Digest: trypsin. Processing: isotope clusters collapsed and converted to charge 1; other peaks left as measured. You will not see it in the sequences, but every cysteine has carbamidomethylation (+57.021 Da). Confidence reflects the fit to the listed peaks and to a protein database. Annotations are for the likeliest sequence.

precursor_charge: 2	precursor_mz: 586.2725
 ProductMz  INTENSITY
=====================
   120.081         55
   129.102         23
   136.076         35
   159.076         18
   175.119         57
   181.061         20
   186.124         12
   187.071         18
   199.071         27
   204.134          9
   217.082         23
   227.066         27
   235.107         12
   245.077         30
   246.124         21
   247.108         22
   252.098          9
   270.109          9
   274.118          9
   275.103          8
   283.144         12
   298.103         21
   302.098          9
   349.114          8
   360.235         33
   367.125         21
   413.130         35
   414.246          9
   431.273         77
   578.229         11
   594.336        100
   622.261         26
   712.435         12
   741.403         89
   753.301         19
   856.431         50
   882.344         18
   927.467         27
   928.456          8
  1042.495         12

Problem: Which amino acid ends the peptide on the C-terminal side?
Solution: The residue is arginine (R).

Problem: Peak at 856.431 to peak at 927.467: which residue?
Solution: Observed 71.036, residue mass 71.037, matched to alanine (A).

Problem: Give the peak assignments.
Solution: 594.336 is y5 | 741.403 is y6 | 431.273 is y4 | 175.119 is y1 | 120.081 is F immonium | 856.431 is y7 | 413.130 is b4-H2O | 136.076 is Y immonium | 360.235 is y3 | 245.077 is b2 | 227.066 is b2-H2O | 927.467 is y8 | 217.082 is a2 | 298.103 is b3-H2O | 187.071 is int DA | 159.076 is int DA-CO | 1042.495 is y9 | 186.124 is int GK | 235.107 is int YA | 414.246 is y4-NH3 | 302.098 is int DAD

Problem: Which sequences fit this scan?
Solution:
  EDADFYAGKR [99%]

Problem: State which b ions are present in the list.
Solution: b2.

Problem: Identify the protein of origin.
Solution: Large ribosomal subunit protein eL33 (LOC118262915, Q962S9, Spodoptera frugiperda), residues 83 to 92.

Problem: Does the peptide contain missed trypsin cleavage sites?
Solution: Count: 1. Location: after K9.